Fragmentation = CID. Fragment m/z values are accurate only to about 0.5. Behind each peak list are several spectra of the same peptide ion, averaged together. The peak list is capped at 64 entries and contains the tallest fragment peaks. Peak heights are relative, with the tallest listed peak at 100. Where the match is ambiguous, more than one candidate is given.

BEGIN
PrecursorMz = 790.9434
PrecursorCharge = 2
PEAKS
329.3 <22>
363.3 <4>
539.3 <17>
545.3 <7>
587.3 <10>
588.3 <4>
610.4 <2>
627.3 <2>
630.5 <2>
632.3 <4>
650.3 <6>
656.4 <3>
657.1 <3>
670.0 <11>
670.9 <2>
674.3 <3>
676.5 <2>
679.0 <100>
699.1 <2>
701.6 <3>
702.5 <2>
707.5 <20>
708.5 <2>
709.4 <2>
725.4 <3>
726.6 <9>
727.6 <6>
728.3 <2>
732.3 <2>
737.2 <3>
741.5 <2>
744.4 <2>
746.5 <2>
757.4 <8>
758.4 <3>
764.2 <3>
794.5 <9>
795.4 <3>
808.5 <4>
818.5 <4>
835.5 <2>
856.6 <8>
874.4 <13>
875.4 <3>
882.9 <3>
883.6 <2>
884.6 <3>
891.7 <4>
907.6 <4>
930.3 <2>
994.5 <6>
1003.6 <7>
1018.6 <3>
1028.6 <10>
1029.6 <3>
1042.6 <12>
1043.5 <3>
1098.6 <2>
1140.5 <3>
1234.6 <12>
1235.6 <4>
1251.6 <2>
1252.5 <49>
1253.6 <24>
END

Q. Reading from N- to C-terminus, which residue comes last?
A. R = arginine.

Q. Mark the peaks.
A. y14(2+) 679.0; b13 1252.5; b13 isotope 1253.6; y3 329.3; y7 707.5; y5 539.3; b9 874.4; b13-H2O 1234.6; b11 1042.6; y14-H2O(2+) 670.0; b6 587.3; y8 794.5; y15-H2O(2+) 726.6; b9-H2O 856.6; y10 994.5; y9 907.6; b6 isotope 588.3; y8 isotope 795.4; b7-H2O 656.4; b9 isotope 875.4; b11 isotope 1043.5; b7 674.3; y7 isotope 708.5; y13(2+) 630.5; y6 610.4

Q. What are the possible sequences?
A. Q(-17.03)LPPPASLSPAPLPGR
Probability correct: 0.99